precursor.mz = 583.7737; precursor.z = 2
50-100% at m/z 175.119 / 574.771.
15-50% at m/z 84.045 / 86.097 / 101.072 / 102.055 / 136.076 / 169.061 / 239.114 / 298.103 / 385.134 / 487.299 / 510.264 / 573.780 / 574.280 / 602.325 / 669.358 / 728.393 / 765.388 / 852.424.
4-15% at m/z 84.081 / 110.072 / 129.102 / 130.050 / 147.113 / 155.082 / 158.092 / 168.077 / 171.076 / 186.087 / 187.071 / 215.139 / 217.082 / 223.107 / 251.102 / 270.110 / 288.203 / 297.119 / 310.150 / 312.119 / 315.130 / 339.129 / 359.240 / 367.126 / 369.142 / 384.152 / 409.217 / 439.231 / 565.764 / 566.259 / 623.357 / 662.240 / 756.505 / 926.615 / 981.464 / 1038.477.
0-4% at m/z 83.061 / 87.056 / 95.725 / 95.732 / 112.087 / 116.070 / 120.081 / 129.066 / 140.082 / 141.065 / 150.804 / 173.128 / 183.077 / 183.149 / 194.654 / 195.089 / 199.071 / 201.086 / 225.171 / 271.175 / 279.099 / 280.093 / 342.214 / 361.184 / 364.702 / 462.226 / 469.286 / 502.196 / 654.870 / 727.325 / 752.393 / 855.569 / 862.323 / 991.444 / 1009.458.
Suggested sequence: QGESYDQAIR
Chance of being right: 0.99
Formula: C48H75N15O19 | Calculated mass: 1165.5364 Da | Explained intensity: 65% | Bonds covered: 9 of 9 | Source protein: Transcription elongation factor SPT6 (SUPT6H, Q7KZ85) | Measured neutral mass: 1165.533 Da | Order taken from the database: none
Annotated peaks:
| m/z | ion |
|---|---|
| 574.771 | p-H2O++ |
| 175.119 | y1 |
| 602.325 | y5 |
| 487.299 | y4 |
| 852.424 | y7 |
| 86.097 | imm. L/I |
| 102.055 | imm. E |
| 136.076 | imm. Y |
| 765.388 | y6 |
| 84.045 | imm. E-H2O |
| 298.103 | b3-NH3 |
| 385.134 | b4-NH3 |
| 101.072 | a1 |
| 169.061 | b2-NH3 |
| 288.203 | y2 |
| 359.240 | y3 |
| 1038.477 | y9 |
| 168.077 | b2-H2O |
| 158.092 | a2 |
| 251.102 | int. SY |
| 223.107 | int. SY-CO |
| 297.119 | b3-H2O |
| 981.464 | y8 |
| 186.087 | b2 |
| 187.071 | int. GE |
| 384.152 | b4-H2O |
| 217.082 | int. ES |
| 315.130 | b3 |
| 662.240 | b6-H2O |
| 862.323 | b8-NH3 |
| 271.175 | y2-NH3 |
| 279.099 | int. YD |
| 199.071 | int. ES-H2O |
| 469.286 | y4-H2O |
| 112.087 | imm. R-NH3 |
| 342.214 | y3-NH3 |

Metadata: Derived from Homo sapiens. Fragment ions were generated by HCD.